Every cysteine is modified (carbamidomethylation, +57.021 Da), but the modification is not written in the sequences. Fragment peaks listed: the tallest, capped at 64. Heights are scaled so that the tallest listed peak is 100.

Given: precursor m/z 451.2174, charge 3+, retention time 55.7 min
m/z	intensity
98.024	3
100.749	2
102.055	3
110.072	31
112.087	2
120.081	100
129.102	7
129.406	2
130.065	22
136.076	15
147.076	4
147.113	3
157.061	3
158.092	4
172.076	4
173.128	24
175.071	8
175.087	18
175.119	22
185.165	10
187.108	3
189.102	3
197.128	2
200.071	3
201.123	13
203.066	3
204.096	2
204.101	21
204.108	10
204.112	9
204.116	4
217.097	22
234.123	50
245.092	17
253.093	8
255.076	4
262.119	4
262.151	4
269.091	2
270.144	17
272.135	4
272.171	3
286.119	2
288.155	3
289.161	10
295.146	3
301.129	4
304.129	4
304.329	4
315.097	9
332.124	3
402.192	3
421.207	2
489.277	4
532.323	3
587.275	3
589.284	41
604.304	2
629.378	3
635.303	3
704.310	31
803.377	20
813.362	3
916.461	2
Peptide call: NFSSLVDHYNR (firm, 99%)
PTMs: none
Theoretical neutral mass: 1350.6317 Da
Mass error: -1.0 ppm
Share of listed intensity explained: 68%
Backbone bonds with an ion: 7 of 10
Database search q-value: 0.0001
Observed mass: 1350.630 Da
Residues the ladder does not order: N1-F2, H8-Y9
Assigned peaks: 175.12 [y_1] | 289.16 [y_2] | 589.28 [y_4] | 295.15 [y_4^2+] | 704.31 [y_5] | 803.38 [y_6] | 402.19 [y_6^2+] | 916.46 [y_7] | 262.12 [b_2] | 158.09 [y_1-17] | 272.14 [y_2-17] | 245.09 [b_2-17] | 332.12 [b_3-17] | 234.12 [a_2] | 147.08 [SS-28 internal] | 157.06 [SS-18 internal] | 173.13 [SL-28 internal] | 175.07 [SS internal] | 201.12 [SL internal] | 253.09 [DH internal] | 270.14 [SSL-18 internal] | 288.16 [SSL internal] | 301.13 [HY internal] | 110.07 [imm H] | 112.09 [imm R-17] | 120.08 [imm F] | 136.08 [imm Y]

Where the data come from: The protease here was trypsin. Data were collected on Q Exactive.